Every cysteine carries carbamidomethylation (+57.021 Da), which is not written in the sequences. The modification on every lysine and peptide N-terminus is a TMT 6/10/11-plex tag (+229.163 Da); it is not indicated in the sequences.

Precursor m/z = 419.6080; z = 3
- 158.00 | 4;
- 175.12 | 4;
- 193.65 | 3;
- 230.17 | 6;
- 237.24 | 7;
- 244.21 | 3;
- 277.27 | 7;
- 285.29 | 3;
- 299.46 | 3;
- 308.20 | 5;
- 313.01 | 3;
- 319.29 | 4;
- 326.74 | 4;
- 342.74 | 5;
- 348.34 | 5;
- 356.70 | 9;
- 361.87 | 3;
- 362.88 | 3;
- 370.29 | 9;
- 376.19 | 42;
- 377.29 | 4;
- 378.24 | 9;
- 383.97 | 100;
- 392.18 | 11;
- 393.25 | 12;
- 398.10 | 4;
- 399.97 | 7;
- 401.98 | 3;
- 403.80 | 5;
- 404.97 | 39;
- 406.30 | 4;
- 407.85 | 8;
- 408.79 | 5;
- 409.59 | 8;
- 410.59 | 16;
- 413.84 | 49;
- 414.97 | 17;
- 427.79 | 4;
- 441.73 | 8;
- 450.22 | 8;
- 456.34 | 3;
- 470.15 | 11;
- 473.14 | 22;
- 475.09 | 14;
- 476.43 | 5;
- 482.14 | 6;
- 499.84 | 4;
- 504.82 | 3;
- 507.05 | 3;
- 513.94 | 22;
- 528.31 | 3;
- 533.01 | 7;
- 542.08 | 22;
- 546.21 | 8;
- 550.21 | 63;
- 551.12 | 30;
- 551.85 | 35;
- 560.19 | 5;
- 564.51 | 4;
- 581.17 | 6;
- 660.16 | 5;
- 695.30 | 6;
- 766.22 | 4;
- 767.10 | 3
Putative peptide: SRPLTPK, 40%
Fragment annotation: y1 at 376.19 | y1+i at 377.29 | y5^2 or b5^2 at 393.25 | parent-18^3 at 413.84 | b6^2 at 441.73 | y2 or b2 at 473.14

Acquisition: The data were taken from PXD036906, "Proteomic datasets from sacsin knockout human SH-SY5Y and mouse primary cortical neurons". Species: Mus musculus. The peptides result from digestion with trypsin. The data were collected using CID fragmentation. Fragment m/z values are accurate only to about 0.5.